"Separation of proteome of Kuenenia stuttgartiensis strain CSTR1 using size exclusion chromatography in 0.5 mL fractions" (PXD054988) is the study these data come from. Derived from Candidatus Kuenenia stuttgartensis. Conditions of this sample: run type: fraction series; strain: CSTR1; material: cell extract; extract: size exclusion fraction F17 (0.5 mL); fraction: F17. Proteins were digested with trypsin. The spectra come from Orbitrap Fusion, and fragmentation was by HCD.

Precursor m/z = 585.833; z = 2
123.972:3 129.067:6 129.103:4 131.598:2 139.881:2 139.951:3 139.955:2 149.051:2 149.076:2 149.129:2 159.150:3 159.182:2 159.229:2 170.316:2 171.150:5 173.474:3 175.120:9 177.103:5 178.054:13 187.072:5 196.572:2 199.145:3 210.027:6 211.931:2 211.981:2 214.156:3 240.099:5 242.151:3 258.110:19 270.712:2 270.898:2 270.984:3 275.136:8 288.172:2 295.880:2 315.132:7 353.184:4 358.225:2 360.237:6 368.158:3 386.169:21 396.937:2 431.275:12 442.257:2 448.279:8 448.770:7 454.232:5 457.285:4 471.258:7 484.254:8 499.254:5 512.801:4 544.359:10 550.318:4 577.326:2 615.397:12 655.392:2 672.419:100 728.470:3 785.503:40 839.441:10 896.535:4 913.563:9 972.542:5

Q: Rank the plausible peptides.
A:
1) AGEQIGAIAGKR [0.99]

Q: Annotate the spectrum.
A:
| m/z | ion |
|---|---|
| 672.419 | y7 |
| 785.503 | y8 |
| 386.169 | b4 |
| 258.110 | b3 |
| 431.275 | y4 |
| 615.397 | y6 |
| 544.359 | y5 |
| 913.563 | y9 |
| 175.120 | y1 |
| 471.258 | a5 |
| 315.132 | internal GEQ |
| 448.770 | y9-17^2 |
| 360.237 | y3 |
| 129.067 | b2 |
| 187.072 | internal GE |
| 499.254 | b5 |
| 240.099 | b3-18 |
| 550.318 | y11^2 |
| 457.285 | y9^2 |
| 896.535 | y9-17 |
| 512.801 | y10-18^2 |
| 214.156 | internal QI-28 |
| 368.158 | b4-18 |
| 242.151 | internal QI |
| 655.392 | y7-17 |
| 577.326 | precursor-17^2 |

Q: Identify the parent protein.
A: Similar to succinate-semialdehyde dehydrogenase [NADP+] (gabD, Q1Q6T5, Kuenenia stuttgartiensis), residues 210 to 221.